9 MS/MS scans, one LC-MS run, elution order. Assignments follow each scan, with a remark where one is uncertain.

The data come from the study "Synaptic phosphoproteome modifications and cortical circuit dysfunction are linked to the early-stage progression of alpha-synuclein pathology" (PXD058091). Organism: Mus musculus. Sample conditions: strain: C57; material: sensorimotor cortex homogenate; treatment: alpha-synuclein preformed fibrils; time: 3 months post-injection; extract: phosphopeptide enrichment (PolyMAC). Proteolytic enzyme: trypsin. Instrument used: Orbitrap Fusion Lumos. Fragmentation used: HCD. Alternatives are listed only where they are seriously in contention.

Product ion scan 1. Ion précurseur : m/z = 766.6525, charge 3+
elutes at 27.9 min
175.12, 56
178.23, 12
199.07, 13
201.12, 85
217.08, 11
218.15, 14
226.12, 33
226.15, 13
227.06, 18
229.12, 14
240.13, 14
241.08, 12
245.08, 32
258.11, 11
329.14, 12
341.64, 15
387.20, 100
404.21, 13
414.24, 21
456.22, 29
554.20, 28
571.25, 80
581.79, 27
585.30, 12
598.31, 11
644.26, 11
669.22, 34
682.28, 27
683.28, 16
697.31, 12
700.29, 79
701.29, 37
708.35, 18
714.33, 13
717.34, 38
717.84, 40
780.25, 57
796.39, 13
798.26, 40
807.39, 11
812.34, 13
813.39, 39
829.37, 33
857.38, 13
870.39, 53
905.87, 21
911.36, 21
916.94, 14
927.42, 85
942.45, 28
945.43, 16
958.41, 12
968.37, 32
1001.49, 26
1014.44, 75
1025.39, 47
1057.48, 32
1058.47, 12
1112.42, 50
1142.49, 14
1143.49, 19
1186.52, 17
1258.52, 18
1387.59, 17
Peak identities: 175.12 y1, 387.20 y3, 554.20 y4, 669.22 y5, 798.26 y6, 911.36 y7, 968.37 y8, 1025.39 y9, 1112.42 y10, 229.12 b2, 414.24 b4, 598.31 b6, 942.45 b9, 1057.48 b10, 1186.52 b11, 1387.59 b14, 456.22 y4-H3PO4, 571.25 y5-H3PO4, 700.29 y6-H3PO4, 780.25 y6-H2O, 813.39 y7-H3PO4, 870.39 y8-H3PO4, 927.42 y9-H3PO4, 1014.44 y10-H3PO4, 1143.49 y11-H3PO4, 1258.52 y12-H3PO4, 796.39 b8-NH3, 201.12 a2, 199.07 internal ES-H2O, 217.08 internal ES, 227.06 internal ED-H2O, 245.08 internal ED, 258.11 internal QE, 329.14 internal GPSS
Shortlist: {"DLKGPSSQEDESGGLEDS[Phospho]PDR": "secure"}
Modifications: phosphorylation on S18; Chemical formula: C88H141N26O44P; Measured neutral mass: 2296.936 Da

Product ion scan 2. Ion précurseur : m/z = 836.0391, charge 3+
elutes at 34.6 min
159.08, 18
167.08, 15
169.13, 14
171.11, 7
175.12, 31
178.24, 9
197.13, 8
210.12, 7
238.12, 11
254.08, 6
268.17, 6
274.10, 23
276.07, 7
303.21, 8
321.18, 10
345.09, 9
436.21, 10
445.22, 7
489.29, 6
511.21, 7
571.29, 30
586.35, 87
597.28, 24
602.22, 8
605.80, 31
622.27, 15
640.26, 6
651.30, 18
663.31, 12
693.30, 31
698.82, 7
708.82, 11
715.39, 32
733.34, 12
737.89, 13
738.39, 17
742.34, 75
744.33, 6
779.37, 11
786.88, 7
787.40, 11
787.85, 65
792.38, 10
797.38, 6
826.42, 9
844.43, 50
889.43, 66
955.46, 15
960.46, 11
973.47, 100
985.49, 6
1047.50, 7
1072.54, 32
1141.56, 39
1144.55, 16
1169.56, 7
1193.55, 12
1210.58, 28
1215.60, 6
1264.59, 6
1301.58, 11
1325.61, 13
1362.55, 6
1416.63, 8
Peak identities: 321.18 y3, 436.21 y4, 622.27 y6, 693.30 y7, 792.38 y8, 889.43 y9, 445.22 y9 2+, 960.46 y10, 1047.50 y11, 1144.55 y12, 1215.60 y13, 786.88 y17 2+, 171.11 b2, 1362.55 b14, 1193.55 b13-H3PO4, 597.28 b13-H3PO4 2+, 1264.59 b14-H3PO4, 268.17 internal APV
Shortlist: {"GLEDAPS[Phospho]PSKGGDAPSAPVAADDSSK": "favoured", "GLEDAPSPS[Phospho]KGGDAPSAPVAADDSSK": "outside chance"}
These differ only in where the modification sits.
Measured neutral mass: 2505.095 Da

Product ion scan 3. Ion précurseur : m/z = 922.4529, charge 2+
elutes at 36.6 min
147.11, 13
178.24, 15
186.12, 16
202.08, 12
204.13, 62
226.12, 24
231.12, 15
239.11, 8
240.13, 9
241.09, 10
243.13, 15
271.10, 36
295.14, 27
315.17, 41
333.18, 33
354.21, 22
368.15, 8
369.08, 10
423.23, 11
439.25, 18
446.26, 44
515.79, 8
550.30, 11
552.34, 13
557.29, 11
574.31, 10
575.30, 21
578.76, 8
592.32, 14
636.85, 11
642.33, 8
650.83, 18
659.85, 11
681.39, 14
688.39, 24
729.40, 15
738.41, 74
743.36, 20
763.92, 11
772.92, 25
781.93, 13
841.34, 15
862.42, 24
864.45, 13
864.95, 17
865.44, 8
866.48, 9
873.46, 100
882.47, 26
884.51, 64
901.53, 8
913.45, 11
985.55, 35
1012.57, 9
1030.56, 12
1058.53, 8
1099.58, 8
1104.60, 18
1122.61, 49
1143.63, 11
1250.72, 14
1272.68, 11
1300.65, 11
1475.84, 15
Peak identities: 147.11 y1, 204.13 y2, 333.18 y3, 446.26 y4, 575.30 y5, 688.39 y6, 884.51 y8, 985.55 y9, 1122.61 y10, 1250.72 y11, 738.41 y13 2+, 202.08 b2, 369.08 b3, 578.76 b10 2+, 186.12 y2-H2O, 315.17 y3-H2O, 557.29 y5-H2O, 1104.60 y10-H2O, 729.40 y13-H2O 2+, 772.92 y14-H3PO4 2+, 271.10 b3-H3PO4, 368.15 b4-H3PO4, 841.34 b7-H2O, 862.42 b8-H3PO4, 650.83 b12-H3PO4 2+, 873.46 prec-H3PO4 2+, 913.45 prec-H2O 2+, 226.12 internal PQ, 239.11 internal HT, 243.13 internal LE, 354.21 internal PQK, 439.25 internal PVLE, 552.34 internal PVLEL, 592.32 internal PQKHT, 681.39 internal PVLELE
Shortlist: {"SNS[Phospho]PQKHTPVLELEGK": "secure"}
Modifications: phosphorylation on S3; Chemical formula: C76H127N22O29P; Measured neutral mass: 1842.891 Da

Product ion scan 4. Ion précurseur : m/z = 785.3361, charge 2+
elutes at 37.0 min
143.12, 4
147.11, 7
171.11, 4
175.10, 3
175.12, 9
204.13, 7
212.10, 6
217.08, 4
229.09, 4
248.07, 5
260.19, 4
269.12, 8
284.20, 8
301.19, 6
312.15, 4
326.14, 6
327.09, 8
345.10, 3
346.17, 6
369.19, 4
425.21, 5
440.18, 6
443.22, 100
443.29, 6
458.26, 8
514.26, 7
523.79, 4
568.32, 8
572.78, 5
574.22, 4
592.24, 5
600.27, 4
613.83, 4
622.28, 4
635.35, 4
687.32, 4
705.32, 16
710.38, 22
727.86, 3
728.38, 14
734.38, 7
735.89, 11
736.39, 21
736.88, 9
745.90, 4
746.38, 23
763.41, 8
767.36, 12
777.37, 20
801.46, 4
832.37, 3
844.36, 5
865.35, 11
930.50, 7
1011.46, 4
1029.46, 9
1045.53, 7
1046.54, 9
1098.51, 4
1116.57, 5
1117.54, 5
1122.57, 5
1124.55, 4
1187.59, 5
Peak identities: 175.10 y2, 346.17 y5, 443.22 y6, 514.26 y7, 865.35 y10, 248.07 b2, 592.24 b5, 705.32 b6, 767.36 y10-H3PO4, 574.22 b5-H2O, 687.32 b6-H2O, 1029.46 b10-H3PO4, 212.10 internal PGG, 229.09 internal GGGG, 269.12 internal PGGG, 326.14 internal PGGGG, 458.26 internal KSEL
Shortlist: {"SC[Carbamidomethyl]KSELPSS[Phospho]APGGGGV": "uncertain", "SC[Carbamidomethyl]KSELPS[Phospho]SAPGGGGV": "uncertain"}
These differ only in where the modification sits.
Measured neutral mass: 1568.658 Da

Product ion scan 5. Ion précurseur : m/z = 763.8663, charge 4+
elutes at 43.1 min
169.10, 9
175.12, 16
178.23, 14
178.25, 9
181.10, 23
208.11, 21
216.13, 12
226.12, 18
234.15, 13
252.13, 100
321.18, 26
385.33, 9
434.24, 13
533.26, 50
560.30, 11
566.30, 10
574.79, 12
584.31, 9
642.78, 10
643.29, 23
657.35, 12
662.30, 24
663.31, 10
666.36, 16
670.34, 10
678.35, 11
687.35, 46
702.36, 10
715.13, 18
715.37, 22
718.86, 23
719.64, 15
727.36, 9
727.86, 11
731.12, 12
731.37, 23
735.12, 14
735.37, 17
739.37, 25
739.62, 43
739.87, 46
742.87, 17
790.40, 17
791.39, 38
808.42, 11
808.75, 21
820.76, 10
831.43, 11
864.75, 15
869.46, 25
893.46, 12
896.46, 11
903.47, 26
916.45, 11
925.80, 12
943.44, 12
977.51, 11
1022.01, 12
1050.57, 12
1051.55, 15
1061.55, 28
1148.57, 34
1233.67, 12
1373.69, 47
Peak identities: 234.15 y2, 321.18 y3, 533.26 y5, 662.30 y6, 790.40 y7, 903.47 y8, 1061.55 y10, 1148.57 y11, 574.79 y11 2+, 1373.69 y13, 687.35 y13 2+, 916.45 y17 2+, 808.42 y22 3+, 216.13 y2-H2O, 678.35 y13-H2O 2+, 742.87 y14-NH3 2+, 181.10 b2-H3PO4, 252.13 b3-H3PO4, 727.36 b13-H3PO4 2+, 791.39 b14-H3PO4 2+, 739.37 prec-H3PO4 4+, 169.10 internal PA, 226.12 internal PQ, 584.31 internal PQSGTL, 739.62 prec-H3PO4 4+ M+1, 739.87 prec-H3PO4 4+ M+2, 808.75 y22 3+ M+1
Shortlist: {"T[Phospho]PALS[Phospho]PQRPLTTQQPQSGTLKEPDSSK": "probable"}
Modifications: phosphorylation on T1 and phosphorylation on S5; Chemical formula: C123H208N36O50P2; Measured neutral mass: 3051.436 Da

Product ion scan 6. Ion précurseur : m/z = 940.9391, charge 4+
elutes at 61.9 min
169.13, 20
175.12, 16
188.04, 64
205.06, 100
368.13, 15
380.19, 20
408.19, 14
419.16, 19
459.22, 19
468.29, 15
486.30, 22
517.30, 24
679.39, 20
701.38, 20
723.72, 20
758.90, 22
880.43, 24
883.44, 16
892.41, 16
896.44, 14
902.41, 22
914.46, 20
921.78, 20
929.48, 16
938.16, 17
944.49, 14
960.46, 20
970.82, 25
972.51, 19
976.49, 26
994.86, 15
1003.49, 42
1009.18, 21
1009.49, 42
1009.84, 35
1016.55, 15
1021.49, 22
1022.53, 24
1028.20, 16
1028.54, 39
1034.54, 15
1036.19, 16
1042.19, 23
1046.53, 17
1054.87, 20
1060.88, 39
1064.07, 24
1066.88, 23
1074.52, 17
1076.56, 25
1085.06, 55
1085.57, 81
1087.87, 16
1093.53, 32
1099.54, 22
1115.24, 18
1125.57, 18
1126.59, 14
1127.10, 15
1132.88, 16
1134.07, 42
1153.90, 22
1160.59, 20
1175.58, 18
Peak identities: 175.12 y1, 468.29 y4, 679.39 y6, 517.30 y9 2+, 1021.49 y20 2+, 1134.07 y22 2+, 921.78 y26 3+, 1074.52 y30 3+, 1093.53 y31 3+, 205.06 b2, 368.13 b3, 972.51 y20-H3PO4 2+, 1125.57 y22-NH3 2+, 419.16 b4-CH4SO, 459.22 internal PVFD
Shortlist: {"GM[Oxidation]YDGPVFDLTTT[Phospho]PKGGTPAGSTRGS[Phospho]PTRPNPPVR": "outside chance", "GM[Oxidation]YDGPVFDLTTT[Phospho]PKGGT[Phospho]PAGSTRGSPTRPNPPVR": "outside chance", "GM[Oxidation]YDGPVFDLT[Phospho]TTPKGGTPAGSTRGS[Phospho]PTRPNPPVR": "outside chance", "GM[Oxidation]YDGPVFDLTTT[Phospho]PKGGTPAGS[Phospho]TRGSPTRPNPPVR": "outside chance"}
These differ only in where the modification sits.
Measured neutral mass: 3759.727 Da

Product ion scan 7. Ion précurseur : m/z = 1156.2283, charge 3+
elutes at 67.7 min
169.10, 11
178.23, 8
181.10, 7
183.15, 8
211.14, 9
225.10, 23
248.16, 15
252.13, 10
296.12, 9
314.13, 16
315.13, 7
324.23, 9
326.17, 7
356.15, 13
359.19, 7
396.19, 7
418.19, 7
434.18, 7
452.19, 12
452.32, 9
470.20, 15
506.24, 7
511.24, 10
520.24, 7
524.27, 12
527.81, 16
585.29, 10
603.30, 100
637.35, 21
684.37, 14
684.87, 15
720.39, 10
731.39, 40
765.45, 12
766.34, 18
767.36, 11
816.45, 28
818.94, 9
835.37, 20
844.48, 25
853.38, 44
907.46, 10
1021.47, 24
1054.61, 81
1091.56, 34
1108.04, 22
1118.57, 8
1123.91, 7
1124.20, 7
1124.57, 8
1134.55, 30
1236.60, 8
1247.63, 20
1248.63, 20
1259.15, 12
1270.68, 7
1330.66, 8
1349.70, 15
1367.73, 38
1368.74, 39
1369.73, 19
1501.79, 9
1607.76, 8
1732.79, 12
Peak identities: 248.16 y2, 506.24 y4, 603.30 y5, 731.39 y6, 844.48 y7, 1054.61 y9, 527.81 y9 2+, 1270.68 y11, 1367.73 y12, 684.37 y12 2+, 818.94 y15 2+, 225.10 b2, 470.20 b5, 766.34 b8, 853.38 b9, 1021.47 b11, 511.24 b11 2+, 1134.55 b12, 1247.63 b13, 359.19 y3-H2O, 585.29 y5-H2O, 452.19 b5-H2O, 835.37 b9-H2O, 418.19 b9-H2O 2+, 1330.66 b14-H2O, 1732.79 b18-H3PO4, 169.10 internal PA, 183.15 internal PI-CO, 211.14 internal PI, 296.12 internal PTD-H2O, 314.13 internal PTD, 324.23 internal PIL, 326.17 internal DPI, 356.15 internal PEE, 452.32 internal PILK, 524.27 internal PTDPI, 637.35 internal PTDPIL, 684.87 y12 2+ M+1, 1248.63 b13 M+1, 1368.74 y12 M+1
Shortlist: {"HSGTSPQASPALLTEEGS[Phospho]PTAPTDPILKPEETK": "probable", "HSGTSPQASPALLT[Phospho]EEGSPTAPTDPILKPEETK": "outside chance"}
These differ only in where the modification sits.
Modifications: phosphorylation on S18; Chemical formula: C146H237N38O57P; Measured neutral mass: 3465.663 Da

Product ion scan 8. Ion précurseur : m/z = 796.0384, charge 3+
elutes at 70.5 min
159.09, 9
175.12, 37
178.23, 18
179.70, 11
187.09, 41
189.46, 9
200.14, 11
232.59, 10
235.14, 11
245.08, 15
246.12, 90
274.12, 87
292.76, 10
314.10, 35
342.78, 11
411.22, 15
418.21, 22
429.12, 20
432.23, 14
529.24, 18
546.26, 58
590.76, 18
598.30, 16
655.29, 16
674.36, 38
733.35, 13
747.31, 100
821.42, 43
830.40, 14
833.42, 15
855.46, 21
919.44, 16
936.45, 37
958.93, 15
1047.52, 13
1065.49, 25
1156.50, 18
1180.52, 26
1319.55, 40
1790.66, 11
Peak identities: 175.12 y1, 674.36 y7, 821.42 y8, 411.22 y8 2+, 936.45 y9, 733.35 y14 2+, 655.29 b5
Shortlist: {"RLT[Phospho]GFHETSNINDFSAGVANR": "favoured", "RLTGFHETS[Phospho]NINDFSAGVANR": "outside chance", "RLTGFHET[Phospho]SNINDFSAGVANR": "outside chance"}
These differ only in where the modification sits.
Measured neutral mass: 2385.093 Da

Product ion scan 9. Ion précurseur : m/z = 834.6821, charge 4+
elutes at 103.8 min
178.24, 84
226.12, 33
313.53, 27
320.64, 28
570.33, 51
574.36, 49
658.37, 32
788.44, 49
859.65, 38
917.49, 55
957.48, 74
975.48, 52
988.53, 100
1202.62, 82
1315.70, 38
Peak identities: 574.36 y6, 788.44 y8, 917.49 y9, 988.53 y10, 570.33 b5, 975.48 b10, 1202.62 b12, 1315.70 b13, 957.48 b10-H2O, 226.12 internal PQ
Shortlist: {"RLSNVSSSGSINLLES[Phospho]PQLATLAEDVTAALAK": "favoured", "RLSNVSSSGSINLLESPQLAT[Phospho]LAEDVTAALAK": "outside chance"}
These differ only in where the modification sits.
Measured neutral mass: 3334.699 Da